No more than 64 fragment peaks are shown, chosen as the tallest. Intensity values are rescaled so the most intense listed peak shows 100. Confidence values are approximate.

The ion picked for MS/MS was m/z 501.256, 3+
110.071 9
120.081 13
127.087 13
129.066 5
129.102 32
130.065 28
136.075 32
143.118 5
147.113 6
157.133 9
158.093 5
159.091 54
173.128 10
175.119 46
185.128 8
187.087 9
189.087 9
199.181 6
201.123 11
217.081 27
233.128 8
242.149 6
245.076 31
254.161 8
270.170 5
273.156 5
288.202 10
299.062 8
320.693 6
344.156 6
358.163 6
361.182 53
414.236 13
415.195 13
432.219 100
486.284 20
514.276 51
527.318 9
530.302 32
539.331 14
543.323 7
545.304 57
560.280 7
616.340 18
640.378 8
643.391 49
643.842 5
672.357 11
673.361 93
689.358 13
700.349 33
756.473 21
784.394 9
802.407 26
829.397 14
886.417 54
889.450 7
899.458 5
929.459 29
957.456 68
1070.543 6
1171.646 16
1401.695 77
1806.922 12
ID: RPPYWEGALAGER (high)
Formula: C68H100N20O19; Calculated mass: 1500.7474 Da; Share of listed intensity explained: 60%; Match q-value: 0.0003; Order taken from the database: R1-P2, P3-Y4, G11-E12
Ion assignments: 175.119 (y1), 361.182 (y3), 432.219 (y4), 545.304 (y5), 273.156 (y5^2), 616.340 (y6), 673.361 (y7), 802.407 (y8), 254.161 (b2), 514.276 (b4), 700.349 (b5), 829.397 (b6), 886.417 (b7), 957.456 (b8), 1070.543 (b9), 158.093 (y1-17), 344.156 (y3-17), 784.394 (y8-18), 486.284 (a4), 672.357 (a5), 929.459 (a8), 129.066 (GA internal), 157.133 (AL-28 internal), 185.128 (AL internal), 242.149 (GAL internal), 136.075 (imm(Y)), 159.091 (imm(W))

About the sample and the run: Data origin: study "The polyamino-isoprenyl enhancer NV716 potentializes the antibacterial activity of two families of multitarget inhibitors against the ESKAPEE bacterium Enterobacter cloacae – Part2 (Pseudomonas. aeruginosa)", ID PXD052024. Species: Pseudomonas aeruginosa BWHPSA046. Sample conditions: strain: PAO1; material: total cell lysate; extract: streptavidin enrichment of desthiobiotin-clicked proteins. Proteins were digested with trypsin. MS/MS acquired on Q Exactive Plus. Note that fragments of known charge are reported as if singly charged.